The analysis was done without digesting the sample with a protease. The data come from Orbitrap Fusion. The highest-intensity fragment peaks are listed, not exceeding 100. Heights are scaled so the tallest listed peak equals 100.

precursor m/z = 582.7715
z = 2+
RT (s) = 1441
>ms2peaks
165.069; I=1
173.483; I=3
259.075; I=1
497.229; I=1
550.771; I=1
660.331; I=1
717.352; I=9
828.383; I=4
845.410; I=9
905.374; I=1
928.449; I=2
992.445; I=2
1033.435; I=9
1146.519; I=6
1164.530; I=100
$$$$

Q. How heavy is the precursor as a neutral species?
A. Result 1163.528 Da; calc: (m/z − 1.00728) × 2.

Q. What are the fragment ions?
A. 550.771: precursor-CH4SO^2; 660.331: y5; 717.352: y6; 828.383: y7-NH3; 845.410: y7; 905.374: b8; 928.449: y8-CH4SO; 992.445: y8; 1033.435: b9; 1164.530: precursor

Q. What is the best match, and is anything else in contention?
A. ATM[Oxidation]QGDREQL [0.99]